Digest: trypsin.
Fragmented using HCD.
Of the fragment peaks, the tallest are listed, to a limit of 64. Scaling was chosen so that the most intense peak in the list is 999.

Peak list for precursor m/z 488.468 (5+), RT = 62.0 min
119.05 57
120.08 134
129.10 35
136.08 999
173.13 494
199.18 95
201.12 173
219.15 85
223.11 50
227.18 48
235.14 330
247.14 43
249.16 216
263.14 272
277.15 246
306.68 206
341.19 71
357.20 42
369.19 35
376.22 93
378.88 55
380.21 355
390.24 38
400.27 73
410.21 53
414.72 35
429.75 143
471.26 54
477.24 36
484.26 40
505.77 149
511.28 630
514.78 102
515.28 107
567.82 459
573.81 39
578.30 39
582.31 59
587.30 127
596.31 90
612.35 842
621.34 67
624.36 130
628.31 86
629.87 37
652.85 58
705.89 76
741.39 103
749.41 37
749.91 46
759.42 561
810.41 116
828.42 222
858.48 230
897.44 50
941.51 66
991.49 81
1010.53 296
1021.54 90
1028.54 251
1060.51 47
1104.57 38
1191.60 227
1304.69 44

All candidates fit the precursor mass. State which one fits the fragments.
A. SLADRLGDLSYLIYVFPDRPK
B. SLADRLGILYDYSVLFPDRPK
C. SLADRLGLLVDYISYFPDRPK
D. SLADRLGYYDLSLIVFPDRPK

A
A count of matched b and y ions gives 27 for A, 7 for B, 7 for C and 9 for D.

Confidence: 0.99
Peak labels:
| m/z | ion |
|---|---|
| 400.27 | y3 |
| 612.35 | y5 |
| 306.68 | y5(2+) |
| 759.42 | y6 |
| 380.21 | y6(2+) |
| 858.48 | y7 |
| 429.75 | y7(2+) |
| 1021.54 | y8 |
| 511.28 | y8(2+) |
| 341.19 | y8(3+) |
| 567.82 | y9(2+) |
| 378.88 | y9(3+) |
| 624.36 | y10(2+) |
| 705.89 | y11(2+) |
| 749.41 | y12(2+) |
| 201.12 | b2 |
| 357.20 | b7(2+) |
| 828.42 | b8 |
| 414.72 | b8(2+) |
| 941.51 | b9 |
| 471.26 | b9(2+) |
| 1028.54 | b10 |
| 514.78 | b10(2+) |
| 1191.60 | b11 |
| 596.31 | b11(2+) |
| 1304.69 | b12 |
| 652.85 | b12(2+) |
| 129.10 | y1-H2O |
| 263.14 | b5-H2O(2+) |
| 810.41 | b8-H2O |
| 1010.53 | b10-H2O |
| 505.77 | b10-H2O(2+) |
| 587.30 | b11-H2O(2+) |
| 173.13 | a2 |
| 199.18 | internal LI-CO |
| 219.15 | internal VF-CO |
| 227.18 | internal LI |
| 247.14 | internal VF |
| 249.16 | internal YL-CO |
| 277.15 | internal YL |
| 369.19 | internal PDR |
| 376.22 | internal IYV |
| 390.24 | internal YLI |
| 410.21 | internal YVF |
| 120.08 | imm(F) |
| 136.08 | imm(Y) |
| 515.28 | b10(2+) iso1 |
| 749.91 | y12(2+) iso1 |